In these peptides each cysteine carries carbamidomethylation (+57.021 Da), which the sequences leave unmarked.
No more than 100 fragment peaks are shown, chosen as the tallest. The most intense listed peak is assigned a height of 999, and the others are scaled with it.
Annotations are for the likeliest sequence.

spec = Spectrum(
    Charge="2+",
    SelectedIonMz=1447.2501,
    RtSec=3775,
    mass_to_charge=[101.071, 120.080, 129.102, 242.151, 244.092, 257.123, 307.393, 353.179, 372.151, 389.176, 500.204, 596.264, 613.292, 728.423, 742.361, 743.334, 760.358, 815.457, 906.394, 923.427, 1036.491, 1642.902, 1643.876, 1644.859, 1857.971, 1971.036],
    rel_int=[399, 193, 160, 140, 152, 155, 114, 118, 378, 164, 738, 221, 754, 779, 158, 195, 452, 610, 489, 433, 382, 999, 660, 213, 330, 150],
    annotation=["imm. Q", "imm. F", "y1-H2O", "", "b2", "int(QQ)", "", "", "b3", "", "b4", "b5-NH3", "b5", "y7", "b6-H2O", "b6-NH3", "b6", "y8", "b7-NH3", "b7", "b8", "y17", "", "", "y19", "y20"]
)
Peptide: NEQQLFYISQPGSSVVTSLSPGEAVKK
Conf.: good, 90%
PTMs: none
Elemental formula: C128H205N33O43
Monoisotopic mass: 2892.4869 Da
Error: -0.4 ppm
Matched intensity: 85%
Bonds covered: 10 of 26
Protein's organism: Homo sapiens
Measured neutral mass: 2892.486 Da
Order not fixed by the main ion series: N1-E2, S9-Q10, P11-L19, P21-K27

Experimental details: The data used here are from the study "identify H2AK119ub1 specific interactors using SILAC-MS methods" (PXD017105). This one is from Homo sapiens. Recorded for this sample: strain: HEK293T; material: nuclear extract pull-down; extract: mononucleosome pull-down, in-gel digest; bait: H2AK119ub1 mononucleosome and unmodified H2A mononucleosome mixed. Proteolytic enzyme: trypsin. Spectra were acquired by HCD fragmentation; the instrument was Q Exactive.